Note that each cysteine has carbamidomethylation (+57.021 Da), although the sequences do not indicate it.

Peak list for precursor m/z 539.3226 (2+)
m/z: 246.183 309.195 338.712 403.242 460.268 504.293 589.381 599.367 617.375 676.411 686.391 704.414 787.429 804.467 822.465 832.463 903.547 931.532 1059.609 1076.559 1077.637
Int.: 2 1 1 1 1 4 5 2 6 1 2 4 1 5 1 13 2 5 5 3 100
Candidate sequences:
1. RVFTLSQVK | very high
Molecular formula: C49H84N14O13 | Precursor error: -3.3 ppm | Share of listed intensity explained: 93% | Bonds covered: 7 of 8 | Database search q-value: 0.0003 | Protein: Tryptophanase (Amuc_1995, B2UP35) | Position in protein: 422-430 | Measured neutral mass: 1076.631 Da | Order taken from the database: R1-V2
Annotation:
m/z 246.18: y2
m/z 822.47: y7
m/z 403.24: b3
m/z 504.29: b4
m/z 617.38: b5
m/z 309.20: b5++
m/z 704.41: b6
m/z 832.46: b7
m/z 931.53: b8
m/z 804.47: y7-H2O
m/z 903.55: y8-H2O
m/z 599.37: b5-H2O
m/z 686.39: b6-H2O
m/z 589.38: a5
m/z 676.41: a6
m/z 1077.64: prec

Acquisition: Species: Akkermansia muciniphila ATCC BAA-835. Conditions of this sample: strain: ATCC BAA-835; treatment: monoculture; medium: BHI base medium; material: cell pellet; time: 24 h. Proteolytic enzyme: trypsin. For these measurements the instrument was timsTOF Pro.